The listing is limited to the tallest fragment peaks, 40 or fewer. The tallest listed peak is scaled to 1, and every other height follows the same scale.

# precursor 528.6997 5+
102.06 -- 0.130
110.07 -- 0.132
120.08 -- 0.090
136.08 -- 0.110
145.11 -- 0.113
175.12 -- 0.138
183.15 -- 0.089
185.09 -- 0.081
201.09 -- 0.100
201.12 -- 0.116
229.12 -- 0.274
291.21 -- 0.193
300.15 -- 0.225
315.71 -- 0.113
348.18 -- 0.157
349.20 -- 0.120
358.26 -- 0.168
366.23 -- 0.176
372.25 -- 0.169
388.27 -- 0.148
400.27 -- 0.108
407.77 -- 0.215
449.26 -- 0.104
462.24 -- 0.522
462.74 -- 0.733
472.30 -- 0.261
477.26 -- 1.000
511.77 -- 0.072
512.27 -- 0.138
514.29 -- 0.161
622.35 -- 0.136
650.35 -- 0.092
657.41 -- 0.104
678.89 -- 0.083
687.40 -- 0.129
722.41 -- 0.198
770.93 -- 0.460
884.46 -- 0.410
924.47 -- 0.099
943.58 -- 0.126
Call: [iTRAQ4plex]-GFQPLVEALPSISK[iTRAQ4plex]PHSTSTVR
Confidence: strong
PTMs: an iTRAQ 4-plex tag on the N-terminus and an iTRAQ 4-plex tag on K14 | Precursor mass error: -2.5 ppm | Matched intensity: 55% | Backbone bonds with an ion: 10 of 21 | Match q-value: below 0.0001 | Residues whose order the peaks leave open: G1-F2, P4-L5, V6-L9, S13-K14, P15-H16, S17-V21
Assignments:
mz,ion
175.12,y_1
650.35,y_6
884.46,y_8
622.35,y_10²⁺
678.89,y_11²⁺
722.41,y_12²⁺
770.93,y_13²⁺
514.29,y_13³⁺
349.20,b_2
477.26,b_3
687.40,b_5
449.26,a_3
185.09,PS internal
201.09,EA internal
201.12,SI internal
229.12,VE internal
300.15,VEA internal
657.41,PSISK[iTRAQ4plex] internal
102.06,Imm-E
110.07,Imm-H
120.08,Imm-F
145.11,intact tag

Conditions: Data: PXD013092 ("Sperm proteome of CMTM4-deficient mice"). Sample source (organism): Mus musculus. The sample: material: sperm; itraq mix: Cmtm4 knockout and wild type. The protease used was trypsin. Instrument | Q Exactive.